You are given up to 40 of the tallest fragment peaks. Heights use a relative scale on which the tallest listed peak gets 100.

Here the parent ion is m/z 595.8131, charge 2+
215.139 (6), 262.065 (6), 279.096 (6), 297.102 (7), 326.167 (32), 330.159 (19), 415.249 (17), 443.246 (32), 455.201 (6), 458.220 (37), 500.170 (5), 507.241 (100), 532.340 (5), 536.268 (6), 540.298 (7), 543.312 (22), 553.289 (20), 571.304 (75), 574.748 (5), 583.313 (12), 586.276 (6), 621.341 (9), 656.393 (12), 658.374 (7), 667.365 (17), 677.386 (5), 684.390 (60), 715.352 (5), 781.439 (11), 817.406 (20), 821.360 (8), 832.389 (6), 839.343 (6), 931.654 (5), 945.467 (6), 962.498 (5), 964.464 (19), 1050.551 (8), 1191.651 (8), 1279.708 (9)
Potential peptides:
- ITDIQIPLDY, secure
Error: -9.6 ppm; Bonds covered: 7 of 9; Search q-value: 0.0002; Protein: Peptidyl-prolyl cis-trans isomerase E (PPIE, Q9UNP9); Location: 32-41
Annotation:
507.241: y4
571.304: b5
684.390: b6
458.220: internal-TDIQ
326.167: internal-PLD
443.246: b4
543.312: a5
553.289: b5-H2O
330.159: b3
415.249: a4
667.365: b6-NH3
656.393: a6
781.439: b7
297.102: y2
279.096: y2-H2O
215.139: b2

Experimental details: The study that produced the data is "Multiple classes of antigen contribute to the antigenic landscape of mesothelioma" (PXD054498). The material is from Homo sapiens. Sample conditions: material: pleural effusion cells; clinical group: epithelioid malignant pleural mesothelioma; extract: HLA class I peptides (W6/32 immunoprecipitation). Keep in mind that nobody digested this sample with a protease before measuring it. The data come from Bruker Daltonics timsTOF series.